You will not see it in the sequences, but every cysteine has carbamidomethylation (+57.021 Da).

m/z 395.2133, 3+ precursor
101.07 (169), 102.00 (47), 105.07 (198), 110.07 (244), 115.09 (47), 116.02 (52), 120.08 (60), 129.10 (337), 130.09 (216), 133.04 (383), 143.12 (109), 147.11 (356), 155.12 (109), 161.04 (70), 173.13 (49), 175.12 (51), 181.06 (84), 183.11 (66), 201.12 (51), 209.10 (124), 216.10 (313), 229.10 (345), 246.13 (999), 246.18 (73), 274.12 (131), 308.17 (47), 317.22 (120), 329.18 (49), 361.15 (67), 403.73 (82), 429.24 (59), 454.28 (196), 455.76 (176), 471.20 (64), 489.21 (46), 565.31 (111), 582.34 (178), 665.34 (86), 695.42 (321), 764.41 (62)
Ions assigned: 147.11 is y1 +K; 246.18 is y2 +V; 317.22 is y3 +A; 454.28 is y4 +H; 582.34 is y5 +Q; 695.42 is y6 +I; 455.76 is y8(2+) +SQ; 274.12 is b2 +CL; 361.15 is b3 +S; 489.21 is b4 +Q; 129.10 is y1-H2O; 130.09 is y1-NH3; 565.31 is y5-NH3; 403.73 is y7-NH3(2+); 471.20 is b4-H2O; 133.04 is a1; 246.13 is a2; 173.13 is LS-CO internal; 183.11 is LS-H2O internal; 201.12 is LS internal; 209.10 is HA internal; 216.10 is SQ internal; 308.17 is HAV internal; 329.18 is LSQ internal; 101.07 is immonium Q; 110.07 is immonium H
Rank 1: CLSQIQHAVK
Posterior probability: 0.99
Lower-ranked matches: none close
Mods: only the fixed ones; Molecular formula: C50H86N16O15S; Monoisotopic mass: 1182.6179 Da; Precursor mass error: +0.1 ppm; Share of listed intensity explained: 78%; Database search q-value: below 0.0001; Order not fixed by the main ion series: C1-L2

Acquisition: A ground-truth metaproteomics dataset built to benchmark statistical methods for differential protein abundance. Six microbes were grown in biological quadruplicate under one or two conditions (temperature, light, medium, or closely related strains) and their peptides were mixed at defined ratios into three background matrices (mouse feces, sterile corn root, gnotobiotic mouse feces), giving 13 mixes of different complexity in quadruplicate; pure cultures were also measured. The digest was prepared with trypsin. Fragmentation was carried out by HCD, with Orbitrap Exploris 480 as the instrument.